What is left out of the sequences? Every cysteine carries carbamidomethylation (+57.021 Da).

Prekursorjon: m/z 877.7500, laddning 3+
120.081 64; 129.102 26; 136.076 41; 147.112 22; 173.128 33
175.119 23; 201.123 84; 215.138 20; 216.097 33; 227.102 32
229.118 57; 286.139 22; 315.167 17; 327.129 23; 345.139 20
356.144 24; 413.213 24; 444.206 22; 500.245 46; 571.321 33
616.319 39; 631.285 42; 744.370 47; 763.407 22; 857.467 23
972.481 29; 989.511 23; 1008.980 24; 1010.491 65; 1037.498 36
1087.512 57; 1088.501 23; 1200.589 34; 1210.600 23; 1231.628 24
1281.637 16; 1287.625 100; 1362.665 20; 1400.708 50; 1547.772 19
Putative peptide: VESGALGPEENFLSLDDILMSHEK isolated at M+1 - fairly confident
Mods: none
Elemental formula: C114H180N28O41S
Intensity explained: 65%
Cleavages seen: 15 of 23
Protein match: DNA replication complex GINS protein PSF3 (GINS3, Q9BRX5)
Location: 8-31
Taxon: Homo sapiens
Precursor neutral mass: 2630.228 Da (M+1 peak)
Assignments:
m/z 120.081: imm. F
m/z 129.102: y_1-H2O
m/z 147.112: y_1
m/z 201.123: a_2
m/z 216.097: int(SGA)
m/z 227.102: int(PE)
m/z 229.118: b_2
m/z 345.139: int(ESGA)
m/z 356.144: int(PEE)
m/z 413.213: y_3
m/z 444.206: b_5
m/z 500.245: y_4
m/z 631.285: y_5
m/z 744.370: y_6
m/z 972.481: y_8
m/z 1008.980: y_17++
m/z 1037.498: y_18++
m/z 1087.512: y_9
m/z 1200.589: y_10
m/z 1287.625: y_11
m/z 1400.708: y_12
m/z 1547.772: y_13

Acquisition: Source species: Homo sapiens. The sample: run type: fraction series; strain: HEK293; material: cells; dose: 250 µg peptide; fraction: 02. Proteins were cut into peptides with trypsin. MS2 fragmentation method: HCD.